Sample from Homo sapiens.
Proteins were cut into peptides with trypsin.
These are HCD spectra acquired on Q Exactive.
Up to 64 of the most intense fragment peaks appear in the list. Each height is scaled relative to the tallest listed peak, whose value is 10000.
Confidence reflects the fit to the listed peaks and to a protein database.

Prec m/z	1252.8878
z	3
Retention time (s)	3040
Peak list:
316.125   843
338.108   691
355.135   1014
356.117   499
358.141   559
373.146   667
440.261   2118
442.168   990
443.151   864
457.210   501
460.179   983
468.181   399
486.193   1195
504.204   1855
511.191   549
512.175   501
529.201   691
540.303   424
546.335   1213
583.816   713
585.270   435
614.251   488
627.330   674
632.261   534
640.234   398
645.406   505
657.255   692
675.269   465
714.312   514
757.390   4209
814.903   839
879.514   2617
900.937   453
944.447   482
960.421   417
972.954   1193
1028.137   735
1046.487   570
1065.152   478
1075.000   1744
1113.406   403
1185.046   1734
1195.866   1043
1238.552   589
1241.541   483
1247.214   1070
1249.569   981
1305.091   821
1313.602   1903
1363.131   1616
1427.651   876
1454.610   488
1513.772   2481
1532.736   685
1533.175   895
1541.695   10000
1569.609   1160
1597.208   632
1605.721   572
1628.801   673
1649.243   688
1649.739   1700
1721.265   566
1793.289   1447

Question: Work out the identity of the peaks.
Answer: 546.335 -> y5; 645.406 -> y6 +V; 879.514 -> y8 +PH; 440.261 -> y8++; 540.303 -> y10++ +AE; 583.816 -> y11++ +S; 627.330 -> y12++ +S; 1513.772 -> y14 +PY; 757.390 -> y14++; 1628.801 -> y15 +D; 814.903 -> y15++; 900.937 -> y17++ +GD; 944.447 -> y18++ +S; 972.954 -> y19++ +G; 1046.487 -> y20++ +F; 1075.000 -> y21++ +G; 1185.046 -> y23++ +GY; 1249.569 -> y24++ +E; 1313.602 -> y25++ +Q; 1363.131 -> y26++ +V; 1427.651 -> y27++ +E; 1541.695 -> y29++ +PM; 1605.721 -> y30++ +Q; 1649.243 -> y31++ +S; 1721.265 -> y33++ +GS; 1793.289 -> y35++ +GS; 1195.866 -> y35+++; 316.125 -> b3 +(+43.01)-QGS; 373.146 -> b4 +G; 460.179 -> b5 +S; 675.269 -> b7 +SQ; 1305.091 -> y25-NH3++; 1533.175 -> y29-NH3++; 1597.208 -> y30-NH3++; 355.135 -> b4-H2O; 356.117 -> b4-NH3; 442.168 -> b5-H2O; 443.151 -> b5-NH3; 529.201 -> b6-H2O; 657.255 -> b7-H2O; 1247.214 -> parent-NH3+++; 358.141 -> int. PME; 457.210 -> int. PMEV; 585.270 -> int. PMEVQ; 714.312 -> int. PMEVQE; 1649.739 -> y31++ isotope

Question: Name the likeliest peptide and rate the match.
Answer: (+43.01)-QGSGSSQPMEVQEGYGFGSGDDPYSSAEPHVSGVKR
Assignment confidence: high, 90%
Alternative assignments: n/a